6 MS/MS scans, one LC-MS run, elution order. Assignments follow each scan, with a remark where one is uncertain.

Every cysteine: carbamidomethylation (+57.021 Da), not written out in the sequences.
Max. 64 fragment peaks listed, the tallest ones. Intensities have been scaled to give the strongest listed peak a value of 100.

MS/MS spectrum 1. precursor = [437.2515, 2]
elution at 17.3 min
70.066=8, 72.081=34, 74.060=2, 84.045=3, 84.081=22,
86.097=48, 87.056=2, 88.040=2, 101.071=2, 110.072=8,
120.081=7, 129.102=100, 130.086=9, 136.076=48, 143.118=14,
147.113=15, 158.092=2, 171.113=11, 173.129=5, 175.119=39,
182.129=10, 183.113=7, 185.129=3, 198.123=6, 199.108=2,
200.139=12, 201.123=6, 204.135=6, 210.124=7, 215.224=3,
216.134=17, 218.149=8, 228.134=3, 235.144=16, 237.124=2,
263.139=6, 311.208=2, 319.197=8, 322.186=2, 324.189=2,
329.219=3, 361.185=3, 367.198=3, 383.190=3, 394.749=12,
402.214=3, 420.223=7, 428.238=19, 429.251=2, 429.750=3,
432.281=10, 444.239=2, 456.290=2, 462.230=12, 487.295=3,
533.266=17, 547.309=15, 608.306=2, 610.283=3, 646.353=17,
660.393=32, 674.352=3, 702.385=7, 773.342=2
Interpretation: none found

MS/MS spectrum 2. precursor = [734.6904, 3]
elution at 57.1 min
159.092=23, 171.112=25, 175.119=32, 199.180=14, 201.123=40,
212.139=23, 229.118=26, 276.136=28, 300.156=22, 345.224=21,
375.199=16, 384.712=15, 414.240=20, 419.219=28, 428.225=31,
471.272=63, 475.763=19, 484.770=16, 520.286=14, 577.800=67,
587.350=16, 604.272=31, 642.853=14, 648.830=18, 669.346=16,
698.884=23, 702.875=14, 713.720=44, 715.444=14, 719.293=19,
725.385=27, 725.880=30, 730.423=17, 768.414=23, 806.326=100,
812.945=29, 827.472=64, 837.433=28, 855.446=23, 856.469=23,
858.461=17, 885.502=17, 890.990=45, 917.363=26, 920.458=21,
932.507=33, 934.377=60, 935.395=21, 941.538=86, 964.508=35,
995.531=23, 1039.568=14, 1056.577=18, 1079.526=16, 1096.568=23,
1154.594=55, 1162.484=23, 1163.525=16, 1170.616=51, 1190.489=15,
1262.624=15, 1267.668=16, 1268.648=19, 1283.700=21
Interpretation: HRVFEVSLADLQSDNDAER with an M+1 precursor - fairly high
Cleavages seen: 12 of 18
Labelled peaks:
175.119 → y1
300.156 → internal LAD
375.199 → y3
384.712 → b6++
419.219 → b7-H2O++
428.225 → b7++
475.763 → b8-H2O++
484.770 → b8++
520.286 → b9++
577.800 → b10++
604.272 → y5
669.346 → b5
719.293 → y6
768.414 → b6
806.326 → y7
837.433 → b7-H2O
855.446 → b7
917.363 → y8-NH3
934.377 → y8
1039.568 → b9
1154.594 → b10
1267.668 → b11

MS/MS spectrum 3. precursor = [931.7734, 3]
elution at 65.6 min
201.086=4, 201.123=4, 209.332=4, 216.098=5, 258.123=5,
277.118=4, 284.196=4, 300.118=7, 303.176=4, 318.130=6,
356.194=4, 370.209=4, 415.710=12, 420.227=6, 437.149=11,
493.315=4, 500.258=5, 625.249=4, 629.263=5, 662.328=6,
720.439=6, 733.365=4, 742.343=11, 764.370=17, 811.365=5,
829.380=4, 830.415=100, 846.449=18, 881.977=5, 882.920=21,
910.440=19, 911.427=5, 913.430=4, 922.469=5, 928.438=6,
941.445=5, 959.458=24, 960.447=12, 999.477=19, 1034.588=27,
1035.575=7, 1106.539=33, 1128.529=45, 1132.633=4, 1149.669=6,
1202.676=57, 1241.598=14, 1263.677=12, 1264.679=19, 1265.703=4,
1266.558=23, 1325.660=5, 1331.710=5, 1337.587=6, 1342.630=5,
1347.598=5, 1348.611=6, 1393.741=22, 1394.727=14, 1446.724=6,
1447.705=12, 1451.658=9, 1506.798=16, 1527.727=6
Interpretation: no reliable match

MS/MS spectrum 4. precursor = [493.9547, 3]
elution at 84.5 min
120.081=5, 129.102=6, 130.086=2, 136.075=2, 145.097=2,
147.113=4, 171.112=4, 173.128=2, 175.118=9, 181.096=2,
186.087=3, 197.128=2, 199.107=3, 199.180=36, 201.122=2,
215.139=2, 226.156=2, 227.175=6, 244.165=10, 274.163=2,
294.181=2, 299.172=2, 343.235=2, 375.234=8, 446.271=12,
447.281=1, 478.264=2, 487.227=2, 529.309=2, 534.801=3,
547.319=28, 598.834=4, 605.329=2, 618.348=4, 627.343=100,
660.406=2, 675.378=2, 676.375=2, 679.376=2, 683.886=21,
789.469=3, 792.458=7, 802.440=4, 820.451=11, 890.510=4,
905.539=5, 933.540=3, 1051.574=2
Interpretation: unknown

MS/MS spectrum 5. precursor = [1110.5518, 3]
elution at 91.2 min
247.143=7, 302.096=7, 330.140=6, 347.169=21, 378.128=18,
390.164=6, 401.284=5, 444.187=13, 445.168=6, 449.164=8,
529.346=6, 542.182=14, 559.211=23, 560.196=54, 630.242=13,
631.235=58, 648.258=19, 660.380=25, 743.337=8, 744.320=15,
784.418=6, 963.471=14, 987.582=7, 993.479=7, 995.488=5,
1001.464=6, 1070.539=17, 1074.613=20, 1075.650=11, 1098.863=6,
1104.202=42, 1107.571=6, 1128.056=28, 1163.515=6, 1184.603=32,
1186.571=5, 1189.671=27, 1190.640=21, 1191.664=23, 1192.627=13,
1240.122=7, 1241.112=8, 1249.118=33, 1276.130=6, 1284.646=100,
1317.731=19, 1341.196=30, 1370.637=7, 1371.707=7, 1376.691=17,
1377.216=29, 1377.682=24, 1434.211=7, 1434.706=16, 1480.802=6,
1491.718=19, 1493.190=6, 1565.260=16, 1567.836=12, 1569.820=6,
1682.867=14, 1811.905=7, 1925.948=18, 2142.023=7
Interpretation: no reliable match

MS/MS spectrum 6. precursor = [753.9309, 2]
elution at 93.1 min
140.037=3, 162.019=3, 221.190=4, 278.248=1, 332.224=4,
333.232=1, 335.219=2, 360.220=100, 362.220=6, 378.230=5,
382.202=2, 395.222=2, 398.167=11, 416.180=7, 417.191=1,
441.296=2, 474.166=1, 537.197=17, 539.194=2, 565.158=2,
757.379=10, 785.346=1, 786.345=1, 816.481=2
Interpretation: none found

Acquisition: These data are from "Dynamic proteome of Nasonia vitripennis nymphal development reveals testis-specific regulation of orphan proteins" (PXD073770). Sampled organism(s): Nasonia vitripennis. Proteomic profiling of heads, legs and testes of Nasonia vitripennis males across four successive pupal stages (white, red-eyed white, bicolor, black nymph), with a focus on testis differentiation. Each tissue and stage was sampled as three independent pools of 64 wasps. Digestion enzyme: trypsin. Spectra were acquired on Q Exactive HF.